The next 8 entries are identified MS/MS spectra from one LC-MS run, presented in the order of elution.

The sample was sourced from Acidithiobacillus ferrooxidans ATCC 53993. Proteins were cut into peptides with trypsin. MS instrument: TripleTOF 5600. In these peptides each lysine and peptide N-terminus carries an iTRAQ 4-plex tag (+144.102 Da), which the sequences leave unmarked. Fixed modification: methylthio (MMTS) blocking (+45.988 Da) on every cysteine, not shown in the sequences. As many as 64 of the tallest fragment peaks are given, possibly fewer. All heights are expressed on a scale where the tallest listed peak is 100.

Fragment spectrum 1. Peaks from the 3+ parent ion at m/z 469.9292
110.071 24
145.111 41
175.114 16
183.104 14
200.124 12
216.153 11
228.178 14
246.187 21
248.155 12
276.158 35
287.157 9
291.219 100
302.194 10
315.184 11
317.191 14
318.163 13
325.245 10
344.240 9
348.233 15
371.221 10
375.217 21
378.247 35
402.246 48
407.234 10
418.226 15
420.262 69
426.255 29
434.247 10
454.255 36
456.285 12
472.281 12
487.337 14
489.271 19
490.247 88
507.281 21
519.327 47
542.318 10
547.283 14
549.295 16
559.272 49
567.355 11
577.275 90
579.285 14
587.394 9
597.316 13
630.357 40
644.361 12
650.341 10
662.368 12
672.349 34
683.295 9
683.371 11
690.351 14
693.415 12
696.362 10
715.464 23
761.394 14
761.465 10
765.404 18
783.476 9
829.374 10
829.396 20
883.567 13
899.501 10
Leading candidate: MVDSIAQVEK (confidence 99%)
Theoretical neutral mass: 1406.7683 Da | Precursor error: -1.8 ppm | Precursor neutral mass: 1406.766 Da
Peak annotations:
110.071 24 none
145.111 41 none
175.114 16 none
183.104 14 none
200.124 12 none
216.153 11 none
228.178 14 none
246.187 21 none
248.155 12 a1
276.158 35 none
287.157 9 none
291.219 100 y1
302.194 10 none
315.184 11 none
317.191 14 none
318.163 13 none
325.245 10 none
344.240 9 none
348.233 15 none
371.221 10 none
375.217 21 b2
378.247 35 none
402.246 48 y2-H2O
407.234 10 none
418.226 15 none
420.262 69 y2
426.255 29 none
434.247 10 none
454.255 36 none
456.285 12 none
472.281 12 none
487.337 14 none
489.271 19 none
490.247 88 b3
507.281 21 none
519.327 47 y3
542.318 10 none
547.283 14 none
549.295 16 none
559.272 49 b4-H2O
567.355 11 none
577.275 90 b4
579.285 14 none
587.394 9 none
597.316 13 none
630.357 40 y4-NH3
644.361 12 none
650.341 10 none
662.368 12 a5
672.349 34 b5-H2O
683.295 9 none
683.371 11 none
690.351 14 b5
693.415 12 none
696.362 10 none
715.464 23 none
761.394 14 b6
761.465 10 none
765.404 18 none
783.476 9 none
829.374 10 none
829.396 20 none
883.567 13 none
899.501 10 none

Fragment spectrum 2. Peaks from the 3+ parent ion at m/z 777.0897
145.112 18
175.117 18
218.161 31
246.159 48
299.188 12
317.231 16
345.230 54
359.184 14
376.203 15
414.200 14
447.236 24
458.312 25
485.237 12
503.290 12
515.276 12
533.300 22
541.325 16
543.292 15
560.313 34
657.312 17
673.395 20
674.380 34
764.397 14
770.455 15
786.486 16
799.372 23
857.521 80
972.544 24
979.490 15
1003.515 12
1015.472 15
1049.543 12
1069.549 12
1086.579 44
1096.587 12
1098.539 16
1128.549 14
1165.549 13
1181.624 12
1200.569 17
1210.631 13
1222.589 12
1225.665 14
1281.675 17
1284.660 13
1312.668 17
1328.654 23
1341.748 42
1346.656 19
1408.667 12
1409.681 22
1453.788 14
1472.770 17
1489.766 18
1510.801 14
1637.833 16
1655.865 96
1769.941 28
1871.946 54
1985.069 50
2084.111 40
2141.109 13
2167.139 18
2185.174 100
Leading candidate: TVITDQGEVRNDALIIASGGR (confidence 99%)
Theoretical neutral mass: 2328.2519 Da | Precursor error: -2.0 ppm | Precursor neutral mass: 2328.247 Da
Peak annotations:
145.112 18 none
175.117 18 y1
218.161 31 a1
246.159 48 b1
299.188 12 none
317.231 16 a2
345.230 54 b2
359.184 14 none
376.203 15 none
414.200 14 none
447.236 24 y5
458.312 25 b3
485.237 12 none
503.290 12 none
515.276 12 none
533.300 22 none
541.325 16 none
543.292 15 y6-NH3
560.313 34 y6
657.312 17 none
673.395 20 y7
674.380 34 b5
764.397 14 none
770.455 15 none
786.486 16 y8
799.372 23 none
857.521 80 y9
972.544 24 y10
979.490 15 none
1003.515 12 none
1015.472 15 none
1049.543 12 none
1069.549 12 b9-H2O
1086.579 44 y11
1096.587 12 none
1098.539 16 none
1128.549 14 none
1165.549 13 none
1181.624 12 none
1200.569 17 none
1210.631 13 none
1222.589 12 none
1225.665 14 b10-H2O
1281.675 17 none
1284.660 13 none
1312.668 17 none
1328.654 23 none
1341.748 42 y13
1346.656 19 none
1408.667 12 none
1409.681 22 none
1453.788 14 y14-NH3
1472.770 17 b12
1489.766 18 none
1510.801 14 y15-NH3
1637.833 16 none
1655.865 96 y16
1769.941 28 b15
1871.946 54 y18
1985.069 50 y19
2084.111 40 y20
2141.109 13 none
2167.139 18 none
2185.174 100 none

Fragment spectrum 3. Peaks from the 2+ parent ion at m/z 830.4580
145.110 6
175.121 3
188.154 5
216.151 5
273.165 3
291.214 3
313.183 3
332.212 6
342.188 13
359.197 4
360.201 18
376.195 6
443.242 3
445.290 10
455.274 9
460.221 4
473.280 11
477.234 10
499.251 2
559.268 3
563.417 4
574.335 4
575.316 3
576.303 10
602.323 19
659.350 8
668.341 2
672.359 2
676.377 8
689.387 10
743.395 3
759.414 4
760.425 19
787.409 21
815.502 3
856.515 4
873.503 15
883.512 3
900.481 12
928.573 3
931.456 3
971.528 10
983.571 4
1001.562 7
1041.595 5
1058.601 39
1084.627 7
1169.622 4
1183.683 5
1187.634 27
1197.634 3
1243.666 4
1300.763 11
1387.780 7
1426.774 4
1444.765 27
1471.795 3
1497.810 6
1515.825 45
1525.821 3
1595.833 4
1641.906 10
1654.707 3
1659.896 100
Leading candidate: AGSLEGQLALVTGGSR (confidence 99%)
Theoretical neutral mass: 1658.9073 Da | Precursor error: -3.5 ppm | Precursor neutral mass: 1658.901 Da
Peak annotations:
145.110 6 cleaved tag
175.121 3 y1
188.154 5 a1
216.151 5 none
273.165 3 b2
291.214 3 none
313.183 3 internal QLA
332.212 6 none
342.188 13 b3-H2O
359.197 4 none
360.201 18 b3
376.195 6 y4
443.242 3 none
445.290 10 a4
455.274 9 b4-H2O
460.221 4 y5-NH3
473.280 11 b4
477.234 10 y5
499.251 2 none
559.268 3 none
563.417 4 none
574.335 4 none
575.316 3 none
576.303 10 y6
602.323 19 b5
659.350 8 b6
668.341 2 none
672.359 2 y7-NH3
676.377 8 none
689.387 10 y7
743.395 3 y8-NH3
759.414 4 none
760.425 19 y8
787.409 21 b7
815.502 3 none
856.515 4 none
873.503 15 y9
883.512 3 none
900.481 12 b8
928.573 3 none
931.456 3 none
971.528 10 b9
983.571 4 y10-H2O
1001.562 7 y10
1041.595 5 none
1058.601 39 y11
1084.627 7 b10
1169.622 4 y12-H2O
1183.683 5 b11
1187.634 27 y12
1197.634 3 none
1243.666 4 none
1300.763 11 none
1387.780 7 y14
1426.774 4 y15-H2O
1444.765 27 y15
1471.795 3 none
1497.810 6 none
1515.825 45 none
1525.821 3 none
1595.833 4 none
1641.906 10 none
1654.707 3 none
1659.896 100 parent

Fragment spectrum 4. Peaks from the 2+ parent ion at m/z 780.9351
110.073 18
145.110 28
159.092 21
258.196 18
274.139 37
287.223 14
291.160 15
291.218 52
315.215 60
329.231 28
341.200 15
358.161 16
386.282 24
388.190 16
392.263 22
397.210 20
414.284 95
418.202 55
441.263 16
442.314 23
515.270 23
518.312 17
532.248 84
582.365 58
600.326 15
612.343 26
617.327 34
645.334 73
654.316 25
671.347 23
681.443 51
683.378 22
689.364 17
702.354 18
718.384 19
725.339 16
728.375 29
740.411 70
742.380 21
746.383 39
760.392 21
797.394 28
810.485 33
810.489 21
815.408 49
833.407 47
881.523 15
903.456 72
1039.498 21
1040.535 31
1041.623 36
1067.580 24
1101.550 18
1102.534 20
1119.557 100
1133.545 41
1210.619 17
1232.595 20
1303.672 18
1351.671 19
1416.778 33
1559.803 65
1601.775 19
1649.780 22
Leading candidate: LALPSIYFAHER (confidence 90%)
Theoretical neutral mass: 1559.8582 Da | Precursor error: -1.6 ppm | Precursor neutral mass: 1559.856 Da
Peak annotations:
110.073 18 imm. H
145.110 28 cleaved tag
159.092 21 none
258.196 18 b1
274.139 37 none
287.223 14 none
291.160 15 none
291.218 52 none
315.215 60 none
329.231 28 b2
341.200 15 none
358.161 16 none
386.282 24 none
388.190 16 none
392.263 22 none
397.210 20 none
414.284 95 none
418.202 55 none
441.263 16 none
442.314 23 b3
515.270 23 none
518.312 17 none
532.248 84 none
582.365 58 none
600.326 15 none
612.343 26 none
617.327 34 none
645.334 73 none
654.316 25 none
671.347 23 none
681.443 51 none
683.378 22 none
689.364 17 none
702.354 18 none
718.384 19 none
725.339 16 none
728.375 29 none
740.411 70 none
742.380 21 none
746.383 39 none
760.392 21 none
797.394 28 none
810.485 33 none
810.489 21 none
815.408 49 none
833.407 47 none
881.523 15 none
903.456 72 none
1039.498 21 none
1040.535 31 none
1041.623 36 none
1067.580 24 none
1101.550 18 y9-H2O
1102.534 20 y9-NH3
1119.557 100 y9
1133.545 41 none
1210.619 17 none
1232.595 20 none
1303.672 18 y11
1351.671 19 none
1416.778 33 none
1559.803 65 none
1601.775 19 none
1649.780 22 none

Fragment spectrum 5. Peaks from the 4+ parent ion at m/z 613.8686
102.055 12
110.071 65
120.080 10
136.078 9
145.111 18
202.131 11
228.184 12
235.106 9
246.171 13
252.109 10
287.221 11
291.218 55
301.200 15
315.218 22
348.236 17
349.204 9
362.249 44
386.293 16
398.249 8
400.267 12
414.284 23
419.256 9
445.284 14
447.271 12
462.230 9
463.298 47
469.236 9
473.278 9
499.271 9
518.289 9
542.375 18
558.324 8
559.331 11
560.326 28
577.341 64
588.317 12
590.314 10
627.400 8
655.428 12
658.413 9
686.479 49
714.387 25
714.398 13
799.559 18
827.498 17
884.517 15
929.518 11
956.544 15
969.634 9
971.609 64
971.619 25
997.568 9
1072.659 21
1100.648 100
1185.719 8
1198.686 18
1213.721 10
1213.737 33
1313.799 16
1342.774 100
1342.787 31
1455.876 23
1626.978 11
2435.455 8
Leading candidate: GIVKIGDEIEIIGIHNTAK (confidence 99%)
Theoretical neutral mass: 2451.4426 Da | Precursor error: +1.1 ppm | Precursor neutral mass: 2451.445 Da
Peak annotations:
102.055 12 imm. E
110.071 65 imm. H
120.080 10 none
136.078 9 none
145.111 18 none
202.131 11 b1
228.184 12 none
235.106 9 none
246.171 13 none
252.109 10 internal HN
287.221 11 a2
291.218 55 y1
301.200 15 none
315.218 22 b2
348.236 17 none
349.204 9 none
362.249 44 y2
386.293 16 a3
398.249 8 none
400.267 12 none
414.284 23 b3
419.256 9 none
445.284 14 y3-H2O
447.271 12 none
462.230 9 none
463.298 47 y3
469.236 9 none
473.278 9 none
499.271 9 none
518.289 9 none
542.375 18 internal VKIG
558.324 8 none
559.331 11 y4-H2O
560.326 28 y4-NH3
577.341 64 y4
588.317 12 none
590.314 10 none
627.400 8 none
655.428 12 none
658.413 9 none
686.479 49 b4
714.387 25 none
714.398 13 y5
799.559 18 b5
827.498 17 y6
884.517 15 y7
929.518 11 none
956.544 15 none
969.634 9 none
971.609 64 b7
971.619 25 none
997.568 9 none
1072.659 21 a8
1100.648 100 b8
1185.719 8 none
1198.686 18 none
1213.721 10 none
1213.737 33 b9
1313.799 16 none
1342.774 100 none
1342.787 31 b10
1455.876 23 b11
1626.978 11 none
2435.455 8 none

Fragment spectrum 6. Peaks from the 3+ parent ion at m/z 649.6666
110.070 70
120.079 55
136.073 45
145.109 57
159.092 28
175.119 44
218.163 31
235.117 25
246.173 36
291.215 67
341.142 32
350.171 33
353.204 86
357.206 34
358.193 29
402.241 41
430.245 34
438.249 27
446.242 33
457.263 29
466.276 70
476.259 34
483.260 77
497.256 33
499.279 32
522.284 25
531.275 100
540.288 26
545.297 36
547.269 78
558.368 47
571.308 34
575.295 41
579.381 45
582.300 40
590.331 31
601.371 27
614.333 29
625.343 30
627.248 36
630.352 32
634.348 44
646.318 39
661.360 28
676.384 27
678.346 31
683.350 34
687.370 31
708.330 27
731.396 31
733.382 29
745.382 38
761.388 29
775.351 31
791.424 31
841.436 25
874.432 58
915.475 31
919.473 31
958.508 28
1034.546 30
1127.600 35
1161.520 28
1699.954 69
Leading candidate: WAEVTPALENM(ox)VEAAR (confidence 90%)
Theoretical neutral mass: 1945.9689 Da | Precursor error: +4.6 ppm | Precursor neutral mass: 1945.978 Da
Peak annotations:
110.070 70 none
120.079 55 none
136.073 45 none
145.109 57 none
159.092 28 imm. W
175.119 44 y1
218.163 31 none
235.117 25 none
246.173 36 none
291.215 67 none
341.142 32 none
350.171 33 none
353.204 86 none
357.206 34 none
358.193 29 none
402.241 41 none
430.245 34 none
438.249 27 none
446.242 33 y4
457.263 29 none
466.276 70 none
476.259 34 none
483.260 77 none
497.256 33 none
499.279 32 none
522.284 25 none
531.275 100 b3
540.288 26 none
545.297 36 none
547.269 78 none
558.368 47 none
571.308 34 none
575.295 41 none
579.381 45 none
582.300 40 none
590.331 31 none
601.371 27 none
614.333 29 none
625.343 30 none
627.248 36 none
630.352 32 b4
634.348 44 none
646.318 39 none
661.360 28 none
676.384 27 none
678.346 31 none
683.350 34 none
687.370 31 none
708.330 27 none
731.396 31 b5
733.382 29 none
745.382 38 none
761.388 29 none
775.351 31 none
791.424 31 none
841.436 25 none
874.432 58 none
915.475 31 none
919.473 31 none
958.508 28 none
1034.546 30 none
1127.600 35 none
1161.520 28 none
1699.954 69 none

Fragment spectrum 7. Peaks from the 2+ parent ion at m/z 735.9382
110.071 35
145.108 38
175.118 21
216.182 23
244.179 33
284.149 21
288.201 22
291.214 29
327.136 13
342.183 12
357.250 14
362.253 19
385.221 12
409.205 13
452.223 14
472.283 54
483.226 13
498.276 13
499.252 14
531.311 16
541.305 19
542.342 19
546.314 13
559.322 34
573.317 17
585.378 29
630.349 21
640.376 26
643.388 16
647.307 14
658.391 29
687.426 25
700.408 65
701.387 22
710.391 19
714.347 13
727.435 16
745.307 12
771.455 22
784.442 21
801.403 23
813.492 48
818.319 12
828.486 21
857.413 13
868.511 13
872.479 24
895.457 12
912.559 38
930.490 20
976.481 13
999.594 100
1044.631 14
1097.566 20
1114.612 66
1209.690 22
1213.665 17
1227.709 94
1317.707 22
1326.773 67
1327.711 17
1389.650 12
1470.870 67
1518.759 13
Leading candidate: VLDSVLGLQNIR (confidence 99%)
Theoretical neutral mass: 1469.8688 Da | Precursor error: -4.7 ppm | Precursor neutral mass: 1469.862 Da
Peak annotations:
110.071 35 none
145.108 38 cleaved tag
175.118 21 y1
216.182 23 a1
244.179 33 b1
284.149 21 none
288.201 22 y2
291.214 29 none
327.136 13 none
342.183 12 none
357.250 14 none
362.253 19 none
385.221 12 y3-NH3
409.205 13 none
452.223 14 none
472.283 54 b3
483.226 13 none
498.276 13 none
499.252 14 none
531.311 16 none
541.305 19 b4-H2O
542.342 19 none
546.314 13 none
559.322 34 b4
573.317 17 none
585.378 29 none
630.349 21 none
640.376 26 b5-H2O
643.388 16 y5
647.307 14 none
658.391 29 b5
687.426 25 none
700.408 65 y6
701.387 22 none
710.391 19 none
714.347 13 none
727.435 16 parent-NH3++
745.307 12 none
771.455 22 none
784.442 21 none
801.403 23 none
813.492 48 y7
818.319 12 none
828.486 21 b7
857.413 13 none
868.511 13 none
872.479 24 none
895.457 12 none
912.559 38 y8
930.490 20 none
976.481 13 none
999.594 100 y9
1044.631 14 none
1097.566 20 none
1114.612 66 y10
1209.690 22 y11-H2O
1213.665 17 none
1227.709 94 y11
1317.707 22 none
1326.773 67 none
1327.711 17 none
1389.650 12 none
1470.870 67 parent
1518.759 13 none

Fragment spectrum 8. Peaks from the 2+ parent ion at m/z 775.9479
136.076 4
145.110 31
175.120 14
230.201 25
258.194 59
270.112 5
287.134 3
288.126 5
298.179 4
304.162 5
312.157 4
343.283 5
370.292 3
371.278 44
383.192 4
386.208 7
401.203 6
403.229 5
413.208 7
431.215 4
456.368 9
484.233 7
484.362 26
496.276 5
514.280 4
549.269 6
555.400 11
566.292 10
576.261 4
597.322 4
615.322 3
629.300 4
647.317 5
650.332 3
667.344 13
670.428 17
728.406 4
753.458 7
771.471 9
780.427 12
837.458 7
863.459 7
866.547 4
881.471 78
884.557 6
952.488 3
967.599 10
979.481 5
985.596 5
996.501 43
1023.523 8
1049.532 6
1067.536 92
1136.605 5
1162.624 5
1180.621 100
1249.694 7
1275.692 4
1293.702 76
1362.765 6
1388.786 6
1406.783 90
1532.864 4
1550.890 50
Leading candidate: LILADTLTYVER (confidence 99%)
Theoretical neutral mass: 1549.8837 Da | Precursor error: -1.6 ppm | Precursor neutral mass: 1549.881 Da
Peak annotations:
136.076 4 imm. Y
145.110 31 cleaved tag
175.120 14 y1
230.201 25 a1
258.194 59 b1
270.112 5 none
287.134 3 y2-NH3
288.126 5 none
298.179 4 none
304.162 5 y2
312.157 4 none
343.283 5 a2
370.292 3 none
371.278 44 b2
383.192 4 none
386.208 7 y3-NH3
401.203 6 internal LADT
403.229 5 y3
413.208 7 none
431.215 4 internal DTLT
456.368 9 a3
484.233 7 none
484.362 26 b3
496.276 5 none
514.280 4 none
549.269 6 y4-NH3
555.400 11 b4
566.292 10 y4
576.261 4 none
597.322 4 none
615.322 3 none
629.300 4 none
647.317 5 none
650.332 3 none
667.344 13 y5
670.428 17 b5
728.406 4 none
753.458 7 b6-H2O
771.471 9 b6
780.427 12 y6
837.458 7 none
863.459 7 y7-H2O
866.547 4 b7-H2O
881.471 78 y7
884.557 6 b7
952.488 3 none
967.599 10 b8-H2O
979.481 5 y8-NH3
985.596 5 b8
996.501 43 y8
1023.523 8 none
1049.532 6 y9-H2O
1067.536 92 y9
1136.605 5 none
1162.624 5 y10-H2O
1180.621 100 y10
1249.694 7 none
1275.692 4 y11-H2O
1293.702 76 y11
1362.765 6 none
1388.786 6 none
1406.783 90 none
1532.864 4 none
1550.890 50 parent